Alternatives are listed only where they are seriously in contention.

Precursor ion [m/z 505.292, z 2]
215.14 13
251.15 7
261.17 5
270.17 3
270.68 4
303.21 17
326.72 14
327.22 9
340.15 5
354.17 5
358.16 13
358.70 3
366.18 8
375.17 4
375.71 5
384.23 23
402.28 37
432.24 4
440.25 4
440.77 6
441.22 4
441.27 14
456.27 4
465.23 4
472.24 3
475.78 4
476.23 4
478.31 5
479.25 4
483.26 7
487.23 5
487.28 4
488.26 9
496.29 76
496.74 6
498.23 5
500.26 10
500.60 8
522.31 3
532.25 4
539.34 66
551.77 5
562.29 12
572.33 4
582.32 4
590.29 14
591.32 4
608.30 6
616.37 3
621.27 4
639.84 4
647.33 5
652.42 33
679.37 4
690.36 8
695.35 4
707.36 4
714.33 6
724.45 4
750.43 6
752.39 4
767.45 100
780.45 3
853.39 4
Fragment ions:
y2 303.21
y3 402.28
y4 539.34
y4++ 270.17
y5 652.42
y6 767.45
y6++ 384.23
y7++ 440.77
b3 358.16
b5 608.30
b6 707.36
y4-NH3 522.31
y6-NH3 750.43
y6-NH3++ 375.71
b3-H2O 340.15
b5-H2O 590.29
a2 215.14
a6 679.37
parent-H2O++ 496.29
int(LH) 251.15
int(DLH) 366.18
int(LHVK) 478.31
Proposed sequence: EIDLHVKR
Probability correct: 99%
Mods: none; Formula: C44H76N14O13; Explained intensity: 66%; Bond coverage: 6 of 7; Neutral mass: 1008.569 Da

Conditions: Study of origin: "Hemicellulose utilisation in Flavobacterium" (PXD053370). Sample: Flavobacterium sp. F52. The protease used was trypsin. Which instrument? Orbitrap Fusion.